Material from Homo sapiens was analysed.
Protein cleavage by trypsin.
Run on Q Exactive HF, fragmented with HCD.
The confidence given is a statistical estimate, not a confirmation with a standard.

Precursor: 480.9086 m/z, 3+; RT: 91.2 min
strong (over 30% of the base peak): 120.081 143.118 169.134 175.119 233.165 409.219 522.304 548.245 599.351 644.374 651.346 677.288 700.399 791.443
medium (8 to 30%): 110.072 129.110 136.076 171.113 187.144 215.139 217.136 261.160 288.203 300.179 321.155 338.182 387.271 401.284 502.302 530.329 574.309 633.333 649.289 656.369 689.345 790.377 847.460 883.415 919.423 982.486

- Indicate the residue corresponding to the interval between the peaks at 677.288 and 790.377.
  A residue mass of 113.084, that of leucine or isoleucine (L/I), matches the observed gap of 113.089.

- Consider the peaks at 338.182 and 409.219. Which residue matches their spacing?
  Observed difference: 71.037. Matching residue: alanine (A). Residue mass: 71.037.

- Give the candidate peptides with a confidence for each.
  REFDEIELAYR, near certain, 99%

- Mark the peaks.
  Imm-F at 120.081, Imm-Y at 136.076, y1 at 175.119, y2-NH3 at 321.155, y2 at 338.182, y3 at 409.219, y4 at 522.304, b4 at 548.245, y5-H2O at 633.333, y5 at 651.346, b5 at 677.288, b6 at 790.377, b7 at 919.423
Likely also present: LFTPDVIR/2 at m/z 480.78, with b2 at 261.160, y2 at 288.203, y3 at 387.271, y4 at 502.302, y5 at 599.351, y6 at 700.399